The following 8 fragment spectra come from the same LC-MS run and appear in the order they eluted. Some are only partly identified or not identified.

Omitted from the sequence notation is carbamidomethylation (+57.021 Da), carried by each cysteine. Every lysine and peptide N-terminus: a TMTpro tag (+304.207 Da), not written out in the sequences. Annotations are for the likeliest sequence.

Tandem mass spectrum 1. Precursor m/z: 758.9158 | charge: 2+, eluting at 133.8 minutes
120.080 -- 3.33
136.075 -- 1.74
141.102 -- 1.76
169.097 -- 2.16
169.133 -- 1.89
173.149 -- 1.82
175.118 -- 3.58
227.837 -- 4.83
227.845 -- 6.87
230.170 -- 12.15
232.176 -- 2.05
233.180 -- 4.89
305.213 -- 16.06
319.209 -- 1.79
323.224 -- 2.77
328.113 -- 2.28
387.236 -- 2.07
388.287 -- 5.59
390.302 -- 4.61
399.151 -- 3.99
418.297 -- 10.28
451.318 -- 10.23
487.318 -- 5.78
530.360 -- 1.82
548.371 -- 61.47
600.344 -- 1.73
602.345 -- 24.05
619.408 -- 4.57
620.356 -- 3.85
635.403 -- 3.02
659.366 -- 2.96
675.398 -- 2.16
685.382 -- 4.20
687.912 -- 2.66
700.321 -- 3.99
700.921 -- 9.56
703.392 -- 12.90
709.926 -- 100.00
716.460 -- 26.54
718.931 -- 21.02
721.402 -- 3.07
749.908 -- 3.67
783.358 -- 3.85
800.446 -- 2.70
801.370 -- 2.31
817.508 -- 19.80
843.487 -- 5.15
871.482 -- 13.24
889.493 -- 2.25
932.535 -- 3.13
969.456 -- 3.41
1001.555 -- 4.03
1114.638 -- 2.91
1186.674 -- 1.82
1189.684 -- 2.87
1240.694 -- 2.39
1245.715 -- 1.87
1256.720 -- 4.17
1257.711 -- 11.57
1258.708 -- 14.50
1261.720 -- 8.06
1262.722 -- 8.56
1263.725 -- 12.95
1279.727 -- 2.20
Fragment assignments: 141.10 internal PA-CO; 169.10 internal PA; 305.21 cleaved tag; 390.30 a1; 418.30 b1; 451.32 y1; 487.32 b2-H3PO4; 530.36 y2-H2O; 548.37 y2; 602.35 b3-H3PO4; 619.41 y3; 700.32 b3; 703.39 b4-H3PO4; 709.93 precursor-H3PO4^2; 716.46 y4; 749.91 precursor-H2O^2; 783.36 b4-H2O; 800.45 b5-H3PO4; 801.37 b4; 817.51 y5; 871.48 b6-H3PO4; 932.54 y6; 969.46 b6; 1001.56 y7-H3PO4
Ranked matches:
  LS[Phospho]DTPAPK (high, 99%)
Calculated mass: 1515.8195 Da; Bonds covered: 7 of 7; Order not shown by the fragments: none

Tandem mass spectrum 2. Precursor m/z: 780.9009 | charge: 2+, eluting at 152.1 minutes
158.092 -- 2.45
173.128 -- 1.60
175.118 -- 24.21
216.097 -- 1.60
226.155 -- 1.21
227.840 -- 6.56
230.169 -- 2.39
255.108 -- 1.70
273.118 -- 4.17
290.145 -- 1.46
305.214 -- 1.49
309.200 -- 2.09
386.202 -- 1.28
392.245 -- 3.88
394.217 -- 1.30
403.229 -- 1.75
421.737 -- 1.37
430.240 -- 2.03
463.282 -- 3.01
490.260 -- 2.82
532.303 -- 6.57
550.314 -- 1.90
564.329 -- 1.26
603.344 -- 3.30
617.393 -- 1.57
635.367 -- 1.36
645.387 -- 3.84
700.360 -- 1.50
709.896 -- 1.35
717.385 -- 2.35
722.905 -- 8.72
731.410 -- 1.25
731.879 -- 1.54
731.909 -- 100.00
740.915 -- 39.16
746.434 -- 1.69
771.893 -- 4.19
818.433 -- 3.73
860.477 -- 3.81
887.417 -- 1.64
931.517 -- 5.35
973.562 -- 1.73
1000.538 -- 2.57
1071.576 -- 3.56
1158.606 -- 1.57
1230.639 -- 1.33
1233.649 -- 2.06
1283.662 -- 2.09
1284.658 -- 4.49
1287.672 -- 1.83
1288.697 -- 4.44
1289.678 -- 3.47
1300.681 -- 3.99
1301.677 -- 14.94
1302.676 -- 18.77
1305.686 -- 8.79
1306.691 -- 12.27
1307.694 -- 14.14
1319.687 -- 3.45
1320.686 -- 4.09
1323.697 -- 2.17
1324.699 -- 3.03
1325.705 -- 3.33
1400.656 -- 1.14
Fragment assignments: 158.09 y1-NH3; 175.12 y1; 216.10 internal TN; 273.12 y2-NH3; 290.15 y2; 305.21 cleaved tag; 386.20 y3-NH3; 392.25 b1; 403.23 y3; 463.28 b2; 490.26 y4; 532.30 b3-H3PO4; 603.34 y5; 645.39 b4-H3PO4; 700.36 y6-NH3; 717.39 y6; 731.91 precursor-H3PO4^2; 746.43 b5-H3PO4; 771.89 precursor-H2O^2; 818.43 y7; 860.48 b6-H3PO4; 931.52 y8; 973.56 b7-H3PO4; 1000.54 y9-H3PO4; 1071.58 y10-H3PO4; 1288.70 b10-H3PO4
Ranked matches:
  SAS[Phospho]ITNLSLDR (high, 99%)
Calculated mass: 1559.7881 Da; Bonds covered: 10 of 10; Order not shown by the fragments: none

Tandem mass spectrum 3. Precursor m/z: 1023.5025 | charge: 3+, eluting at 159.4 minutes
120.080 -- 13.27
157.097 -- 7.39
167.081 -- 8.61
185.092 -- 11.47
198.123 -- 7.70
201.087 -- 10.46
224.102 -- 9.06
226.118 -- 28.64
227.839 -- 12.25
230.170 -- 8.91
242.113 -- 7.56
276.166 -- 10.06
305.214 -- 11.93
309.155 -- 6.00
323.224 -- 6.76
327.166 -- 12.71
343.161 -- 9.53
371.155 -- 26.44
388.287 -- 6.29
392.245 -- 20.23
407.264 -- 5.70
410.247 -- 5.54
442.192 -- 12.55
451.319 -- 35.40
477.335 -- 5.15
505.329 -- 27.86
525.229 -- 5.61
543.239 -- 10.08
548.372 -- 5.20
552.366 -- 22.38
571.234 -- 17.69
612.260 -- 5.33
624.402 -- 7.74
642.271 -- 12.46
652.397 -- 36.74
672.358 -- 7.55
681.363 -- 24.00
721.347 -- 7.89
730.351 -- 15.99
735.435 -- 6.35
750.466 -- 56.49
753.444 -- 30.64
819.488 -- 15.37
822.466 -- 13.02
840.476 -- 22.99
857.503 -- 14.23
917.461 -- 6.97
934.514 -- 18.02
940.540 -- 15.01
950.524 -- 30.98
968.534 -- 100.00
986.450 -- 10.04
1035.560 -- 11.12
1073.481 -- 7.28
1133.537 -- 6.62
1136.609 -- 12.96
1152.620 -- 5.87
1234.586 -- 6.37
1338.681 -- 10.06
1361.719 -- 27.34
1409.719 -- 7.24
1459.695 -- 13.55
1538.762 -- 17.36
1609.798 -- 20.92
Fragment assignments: 120.08 immonium F; 157.10 internal PS-CO; 167.08 internal PS-H2O; 185.09 internal PS; 198.12 internal QP-CO; 201.09 internal EA; 224.10 internal PSG-H2O; 226.12 internal QP; 242.11 internal PSG; 305.21 cleaved tag; 309.16 internal PQT-H2O; 327.17 internal PQT; 371.16 internal PSGE; 392.25 b1; 410.25 y5-H3PO4^2; 442.19 internal PSGEA; 451.32 y1; 477.34 a2; 505.33 b2; 543.24 internal PQTTD; 552.37 y2; 571.23 internal PSGEAE; 624.40 a3; 652.40 b3; 681.36 y10-H3PO4^2; 721.35 y10-H2O^2; 730.35 y10^2; 735.44 b4-H2O; 750.47 y4; 753.44 b4; 819.49 y5-H3PO4; 822.47 b5-H2O; 840.48 b5; 917.46 y5; 934.51 y6-H3PO4; 940.54 a6; 950.52 b6-H2O; 968.53 b6; 1035.56 y7-H3PO4; 1133.54 y7; 1136.61 y8-H3PO4; 1152.62 b8; 1234.59 y8; 1338.68 b10; 1361.72 y10-H3PO4; 1409.72 b11; 1459.70 y10; 1538.76 b12; 1609.80 b13
Ranked matches:
  SLFTSQPSGEAEAPQTTDS[Phospho]PTTK (high, 99%)
Calculated mass: 3067.4884 Da; Bonds covered: 17 of 22; Order not shown by the fragments: P7-S8, G9-E10, P14-Q15, T17-D18, P20-T21

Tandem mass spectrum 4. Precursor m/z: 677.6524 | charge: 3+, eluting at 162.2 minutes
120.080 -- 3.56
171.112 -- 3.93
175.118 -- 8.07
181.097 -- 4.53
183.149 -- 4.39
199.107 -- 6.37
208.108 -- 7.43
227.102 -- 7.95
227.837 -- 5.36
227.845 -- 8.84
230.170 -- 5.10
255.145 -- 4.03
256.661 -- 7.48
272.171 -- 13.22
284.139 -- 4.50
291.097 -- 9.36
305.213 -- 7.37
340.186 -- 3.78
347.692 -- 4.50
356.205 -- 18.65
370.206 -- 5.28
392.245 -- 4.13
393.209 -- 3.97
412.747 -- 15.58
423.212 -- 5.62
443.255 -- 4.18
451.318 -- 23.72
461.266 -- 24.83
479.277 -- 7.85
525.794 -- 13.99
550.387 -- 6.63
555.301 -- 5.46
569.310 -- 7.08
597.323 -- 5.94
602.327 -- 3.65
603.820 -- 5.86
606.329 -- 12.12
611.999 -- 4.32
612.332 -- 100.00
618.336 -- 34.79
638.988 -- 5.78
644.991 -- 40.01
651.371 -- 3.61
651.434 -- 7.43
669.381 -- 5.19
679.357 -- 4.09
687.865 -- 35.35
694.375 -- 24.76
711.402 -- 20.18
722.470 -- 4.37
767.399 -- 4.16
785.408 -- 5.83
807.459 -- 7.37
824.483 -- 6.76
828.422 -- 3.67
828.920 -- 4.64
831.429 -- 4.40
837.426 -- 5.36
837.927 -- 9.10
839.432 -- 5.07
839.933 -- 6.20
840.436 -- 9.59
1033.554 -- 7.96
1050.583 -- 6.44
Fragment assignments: 175.12 y1; 199.11 internal PE-CO; 227.10 internal PE; 255.15 y2-NH3; 272.17 y2; 284.14 internal PW; 305.21 cleaved tag; 340.19 internal PEL; 347.69 y5-NH3^2; 356.21 y5^2; 392.25 b1; 412.75 y6^2; 461.27 b2-H3PO4; 525.79 y8^2; 569.31 y9^2; 597.32 y4-NH3; 603.82 y10-H3PO4^2; 644.99 precursor-H3PO4^3; 687.87 y12-H3PO4^2; 694.38 y5-NH3; 711.40 y5; 807.46 y6-NH3; 824.48 y6; 1033.55 y8-NH3; 1050.58 y8
Ranked matches:
  SS[Phospho]PAS[Phospho]SPELPWRPR (medium, 65%)
  SS[Phospho]PASS[Phospho]PELPWRPR (very low, 30%)
Positional isomers that this scan does not fully resolve.

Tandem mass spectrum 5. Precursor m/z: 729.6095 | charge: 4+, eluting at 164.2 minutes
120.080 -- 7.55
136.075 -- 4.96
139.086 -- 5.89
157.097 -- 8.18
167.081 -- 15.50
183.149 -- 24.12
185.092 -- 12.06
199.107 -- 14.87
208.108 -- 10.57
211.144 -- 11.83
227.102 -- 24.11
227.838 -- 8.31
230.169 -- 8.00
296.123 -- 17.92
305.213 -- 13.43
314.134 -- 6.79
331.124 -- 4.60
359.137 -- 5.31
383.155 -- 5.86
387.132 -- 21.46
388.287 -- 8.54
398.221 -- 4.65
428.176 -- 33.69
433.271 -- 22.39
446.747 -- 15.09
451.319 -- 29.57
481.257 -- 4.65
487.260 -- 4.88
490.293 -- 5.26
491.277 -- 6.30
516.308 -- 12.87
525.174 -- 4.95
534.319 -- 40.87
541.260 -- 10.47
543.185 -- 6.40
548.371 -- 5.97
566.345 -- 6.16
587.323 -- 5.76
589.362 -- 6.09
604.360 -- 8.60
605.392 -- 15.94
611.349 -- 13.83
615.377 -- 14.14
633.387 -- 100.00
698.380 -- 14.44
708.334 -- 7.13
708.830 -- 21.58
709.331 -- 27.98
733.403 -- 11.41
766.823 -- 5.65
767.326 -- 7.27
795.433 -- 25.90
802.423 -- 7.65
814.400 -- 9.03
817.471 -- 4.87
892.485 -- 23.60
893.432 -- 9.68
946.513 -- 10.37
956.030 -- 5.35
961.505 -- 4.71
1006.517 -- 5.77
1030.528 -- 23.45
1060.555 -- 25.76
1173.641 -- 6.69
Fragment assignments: 157.10 internal PS-CO; 167.08 internal PS-H2O; 183.15 internal IP-CO; 185.09 internal PS; 199.11 internal PE-CO; 211.14 internal IP; 227.10 internal PE; 296.12 internal PSE-H2O; 305.21 cleaved tag; 314.13 internal PSE; 331.12 internal SEN; 387.13 internal PEC; 398.22 y4^2; 428.18 internal PSEN; 433.27 b1; 446.75 y5^2; 451.32 y1; 481.26 y6-H3PO4^2; 516.31 b2-H2O; 534.32 b2; 541.26 internal PSENI; 605.39 a3; 611.35 y2; 615.38 b3-H2O; 633.39 b3; 698.38 y3; 766.82 y10^2; 767.33 y10^2 isotope; 795.43 y4; 817.47 b5; 892.49 y5; 946.51 b6; 961.51 y6-H3PO4; 1060.56 b7; 1173.64 b8
Ranked matches:
  QTVPSENIPLPECSS[Phospho]PPSCK (high, 98%)
Calculated mass: 2914.4103 Da; Bonds covered: 13 of 19; Order not shown by the fragments: P4-S5, P9-L10, P11-S15

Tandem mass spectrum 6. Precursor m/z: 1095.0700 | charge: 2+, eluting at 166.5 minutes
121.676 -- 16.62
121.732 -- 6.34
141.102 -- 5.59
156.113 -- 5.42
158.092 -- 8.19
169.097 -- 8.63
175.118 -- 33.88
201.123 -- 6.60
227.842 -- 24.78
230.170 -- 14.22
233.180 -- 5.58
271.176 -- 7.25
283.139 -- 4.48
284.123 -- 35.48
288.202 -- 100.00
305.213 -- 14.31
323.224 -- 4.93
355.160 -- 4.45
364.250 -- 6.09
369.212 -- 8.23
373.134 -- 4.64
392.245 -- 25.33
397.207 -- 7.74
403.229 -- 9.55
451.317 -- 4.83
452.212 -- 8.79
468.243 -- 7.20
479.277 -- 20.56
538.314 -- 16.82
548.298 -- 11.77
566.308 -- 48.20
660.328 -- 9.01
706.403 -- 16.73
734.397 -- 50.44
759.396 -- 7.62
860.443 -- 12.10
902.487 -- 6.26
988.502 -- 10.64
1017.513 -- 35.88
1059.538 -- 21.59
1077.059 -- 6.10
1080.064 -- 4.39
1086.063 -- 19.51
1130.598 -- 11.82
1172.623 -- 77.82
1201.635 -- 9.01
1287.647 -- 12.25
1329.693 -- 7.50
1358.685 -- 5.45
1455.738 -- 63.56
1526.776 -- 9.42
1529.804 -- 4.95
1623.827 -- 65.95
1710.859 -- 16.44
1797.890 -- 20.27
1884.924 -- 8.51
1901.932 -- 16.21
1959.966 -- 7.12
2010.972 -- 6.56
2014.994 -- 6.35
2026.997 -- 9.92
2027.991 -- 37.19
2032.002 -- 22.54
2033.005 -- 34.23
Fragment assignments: 141.10 internal PA-CO; 158.09 y1-NH3; 169.10 internal PA; 175.12 y1; 201.12 internal TV; 271.18 y2-NH3; 284.12 internal PAD; 288.20 y2; 305.21 cleaved tag; 355.16 internal APAD; 364.25 a1; 373.13 internal QED; 392.25 b1; 397.21 internal PADI; 403.23 y3; 452.21 internal PAPAD; 468.24 internal PADIA; 479.28 b2; 538.31 a3; 548.30 b3-H2O; 566.31 b3; 660.33 y5; 706.40 a5; 734.40 b5; 759.40 y6; 860.44 y7; 902.49 b7; 988.50 y8; 1017.51 b8; 1059.54 y9; 1086.06 precursor-H2O^2; 1130.60 b9; 1172.62 y10; 1201.64 b10; 1287.65 y11; 1329.69 b11; 1358.69 y12; 1455.74 y13; 1526.78 y14; 1529.80 b13; 1623.83 y15; 1710.86 y16; 1797.89 y17; 1884.92 b16-NH3; 1901.93 b16
Ranked matches:
  SSSPAPADIAQTVQEDLR (high, 99%)
Calculated mass: 2188.1296 Da; Bonds covered: 16 of 17; Order not shown by the fragments: Q14-E15

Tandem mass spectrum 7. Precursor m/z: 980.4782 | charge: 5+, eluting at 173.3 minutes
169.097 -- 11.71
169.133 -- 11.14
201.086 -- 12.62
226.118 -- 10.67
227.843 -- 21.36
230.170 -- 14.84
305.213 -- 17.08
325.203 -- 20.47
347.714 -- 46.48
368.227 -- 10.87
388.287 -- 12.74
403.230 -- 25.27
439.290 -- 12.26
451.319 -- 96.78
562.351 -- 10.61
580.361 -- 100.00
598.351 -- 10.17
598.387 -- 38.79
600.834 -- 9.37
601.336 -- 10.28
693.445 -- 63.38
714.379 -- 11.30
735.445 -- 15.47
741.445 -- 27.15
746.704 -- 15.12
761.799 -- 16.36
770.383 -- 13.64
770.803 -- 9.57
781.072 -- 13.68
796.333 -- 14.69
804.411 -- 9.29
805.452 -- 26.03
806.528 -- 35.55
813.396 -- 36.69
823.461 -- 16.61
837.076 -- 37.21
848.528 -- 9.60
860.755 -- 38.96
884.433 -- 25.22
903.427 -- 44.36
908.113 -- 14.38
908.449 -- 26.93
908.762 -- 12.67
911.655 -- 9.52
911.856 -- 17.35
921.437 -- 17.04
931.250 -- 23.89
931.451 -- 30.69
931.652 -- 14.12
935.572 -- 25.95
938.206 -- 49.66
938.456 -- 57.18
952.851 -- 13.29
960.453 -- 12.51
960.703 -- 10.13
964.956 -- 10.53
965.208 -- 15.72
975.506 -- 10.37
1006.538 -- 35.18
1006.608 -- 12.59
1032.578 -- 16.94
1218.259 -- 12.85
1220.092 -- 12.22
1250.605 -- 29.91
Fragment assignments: 169.10 internal PA; 201.09 internal AE; 226.12 internal PQ; 305.21 cleaved tag; 451.32 y1; 562.35 y2-H2O; 580.36 y2; 693.45 y3; 741.45 b7-H3PO4^2; 746.70 b13^3; 770.38 b14^3; 806.53 y4; 813.40 b15^3; 837.08 b16^3; 860.76 b17^3; 884.43 b18^3; 908.11 b19^3; 908.45 y15-H2O^2; 935.57 y5; 975.51 b11^2; 1006.54 b12-H3PO4^2; 1006.61 y6
Ranked matches:
  FKRPQFS[Phospho]PTGDCQAEAAAAANGTGGEEDDGPAAELLEK (fairly high, 90%)
Calculated mass: 4897.3688 Da; Bonds covered: 14 of 37; Order not shown by the fragments: F1-D11, C12-Q13, A20-A32

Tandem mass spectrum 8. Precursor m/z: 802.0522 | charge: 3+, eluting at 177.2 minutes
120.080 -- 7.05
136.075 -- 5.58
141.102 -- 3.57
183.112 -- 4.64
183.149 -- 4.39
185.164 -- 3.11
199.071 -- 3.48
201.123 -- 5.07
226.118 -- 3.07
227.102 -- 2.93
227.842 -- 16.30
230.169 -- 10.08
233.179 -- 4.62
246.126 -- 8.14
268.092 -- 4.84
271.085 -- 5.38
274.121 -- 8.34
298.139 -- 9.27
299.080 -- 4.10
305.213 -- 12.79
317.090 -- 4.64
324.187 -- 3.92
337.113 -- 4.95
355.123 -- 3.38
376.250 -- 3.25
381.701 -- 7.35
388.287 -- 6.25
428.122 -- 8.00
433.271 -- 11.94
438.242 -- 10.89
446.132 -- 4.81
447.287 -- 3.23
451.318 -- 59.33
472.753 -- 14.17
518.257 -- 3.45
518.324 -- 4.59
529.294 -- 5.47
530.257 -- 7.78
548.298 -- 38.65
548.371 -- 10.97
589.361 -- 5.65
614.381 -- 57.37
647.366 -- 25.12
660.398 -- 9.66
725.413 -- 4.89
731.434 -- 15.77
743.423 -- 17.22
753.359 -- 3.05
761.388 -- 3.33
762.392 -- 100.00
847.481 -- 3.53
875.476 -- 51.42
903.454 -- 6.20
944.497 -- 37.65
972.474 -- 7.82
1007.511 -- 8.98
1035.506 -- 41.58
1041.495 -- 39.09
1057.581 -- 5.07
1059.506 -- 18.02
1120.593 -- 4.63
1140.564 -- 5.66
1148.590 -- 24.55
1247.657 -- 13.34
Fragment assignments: 136.08 immonium Y; 246.13 internal LC-CO; 274.12 internal LC; 305.21 cleaved tag; 433.27 b1; 451.32 y1; 530.26 y6-H3PO4^2; 548.30 b2; 614.38 y2; 647.37 b3; 725.41 y3-H2O; 743.42 y3; 762.39 b4; 847.48 a5; 875.48 b5; 903.45 y4; 972.47 y5-H3PO4; 1007.51 a6; 1035.51 b6; 1059.51 y6-H3PO4; 1120.59 a7; 1148.59 b7; 1247.66 b8
Ranked matches:
  QDVDLCLVSS[Phospho]CEYK (fairly high, 85%)
  QDVDLCLVS[Phospho]SCEYK (very low, 10%)
Positional isomers that this scan does not fully resolve.
Calculated mass: 2403.1348 Da; Bonds covered: 12 of 13; Order not shown by the fragments: S9-S10

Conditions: The sample derives from Homo sapiens. The protease used was trypsin. The data were collected using HCD fragmentation.